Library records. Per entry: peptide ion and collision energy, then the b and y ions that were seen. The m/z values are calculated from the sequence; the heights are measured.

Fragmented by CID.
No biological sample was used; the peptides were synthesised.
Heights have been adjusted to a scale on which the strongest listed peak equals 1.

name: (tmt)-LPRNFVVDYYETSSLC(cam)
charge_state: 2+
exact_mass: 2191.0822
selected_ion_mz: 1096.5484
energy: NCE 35
moz: [343.254,379.165,466.197,567.244,585.845,596.408,667.377,696.287,710.451,748.909,813.430,857.519,859.350,863.954,876.898,907.470,925.425,950.986,956.588,1007.528,1022.414,1055.656,1170.683,1333.747,1496.810,1625.853,1726.900,1813.932,1849.843,1900.964]
abundance: [0.06,0.01,0.01,0.03,0.40,0.02,0.08,0.03,0.02,0.13,0.37,0.05,0.03,0.25,0.03,0.20,0.02,0.32,0.15,0.23,0.10,0.26,1.00,0.17,0.16,0.18,0.05,0.04,0.20,0.04]
assignment: ["b1","y3","y4","y5","b8^2","b3","b9^2","y6","b4","b10^2","b11^2","b5","y7","b12^2","y14^2","b13^2","y15^2","b14^2","b6","b15^2","y8","b7","b8","b9","b10","b11","b12","b13","y15","b14"]

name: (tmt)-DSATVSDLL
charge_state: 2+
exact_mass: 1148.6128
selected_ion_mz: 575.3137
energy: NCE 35
moz: [245.186,447.245,503.266,546.313,604.314,703.382,790.414,905.441,1018.525]
abundance: [0.08,0.12,0.12,0.08,0.12,0.44,0.12,1.00,0.08]
assignment: ["y2","y4","b3","y5","b4","b5","b6","b7","b8"]

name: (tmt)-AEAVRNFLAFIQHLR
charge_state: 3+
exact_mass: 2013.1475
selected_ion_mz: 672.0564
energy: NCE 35
moz: [288.203,301.207,333.706,378.732,407.240,425.262,430.250,435.753,442.759,499.301,501.287,509.288,553.320,565.830,572.835,600.355,601.348,629.856,674.882,707.907,731.424,756.457,757.441,792.960,795.454,813.473,857.481,863.983,870.500,884.510,920.525,997.594,1017.568,1130.652,1144.663,1201.689,1258.705,1348.757,1461.842,1589.900]
abundance: [0.03,0.07,0.03,0.19,0.04,0.08,0.19,0.10,0.03,0.04,0.21,0.08,0.16,0.14,0.06,0.21,0.41,0.21,0.18,0.06,0.28,0.04,0.08,0.42,1.00,0.24,0.14,0.41,0.03,0.41,0.32,0.12,0.02,0.02,0.06,0.02,0.08,0.02,0.02,0.04]
assignment: ["y2","b1","y5^2","b5^2","y6^2","y3","b2","b6^2","y7^2","y8^2","b3","b7^2","y4","b8^2","y9^2","b4","b9^2","y10^2","b10^2","y11^2","b11^2","b5","y12^2","y13^2","b12^2","y6","y14^2","b13^2","b6","y7","b14^2","y8","b7","b8","y9","b9","y10","b10","b11","b12"]